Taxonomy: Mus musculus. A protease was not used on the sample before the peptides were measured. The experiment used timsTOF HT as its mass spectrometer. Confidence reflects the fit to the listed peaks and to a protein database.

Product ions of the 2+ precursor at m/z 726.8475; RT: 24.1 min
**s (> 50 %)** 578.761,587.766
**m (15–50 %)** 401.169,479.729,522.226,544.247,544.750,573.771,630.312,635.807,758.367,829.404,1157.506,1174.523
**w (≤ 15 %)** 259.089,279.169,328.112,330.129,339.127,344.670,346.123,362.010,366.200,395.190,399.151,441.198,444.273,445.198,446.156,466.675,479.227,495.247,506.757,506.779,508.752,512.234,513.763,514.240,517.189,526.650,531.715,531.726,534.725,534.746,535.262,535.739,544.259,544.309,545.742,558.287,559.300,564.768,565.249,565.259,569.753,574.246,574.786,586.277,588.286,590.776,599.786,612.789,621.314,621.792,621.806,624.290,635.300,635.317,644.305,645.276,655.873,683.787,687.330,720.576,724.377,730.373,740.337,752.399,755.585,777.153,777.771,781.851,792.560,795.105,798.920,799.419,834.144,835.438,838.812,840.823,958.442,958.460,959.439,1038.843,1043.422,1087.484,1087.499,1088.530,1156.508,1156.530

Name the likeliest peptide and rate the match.
  IKGGSDEAAEESLF	near certain

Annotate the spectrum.
279.169 is y2, 328.112 is int(EES-18), 330.129 is int(AEE), 346.123 is int(EES), 366.200 is y3, 401.169 is int(EAAE), 479.729 is b10(2+), 495.247 is y4, 535.739 is b11-17(2+), 544.247 is b11(2+), 544.750 is b11(2+) M+1, 558.287 is b6, 578.761 is b12-18(2+), 587.766 is b12(2+), 624.290 is y5, 635.300 is b13-18(2+), 644.305 is b13(2+), 687.330 is b7, 730.373 is a8, 758.367 is b8, 829.404 is b9, 958.442 is b10, 959.439 is b10 M+1, 1087.484 is b11, 1156.508 is b12-18, 1157.506 is b12-17, 1174.523 is b12

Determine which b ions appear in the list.
b6, b7, b8, b9, b10, b11, b12 and b13.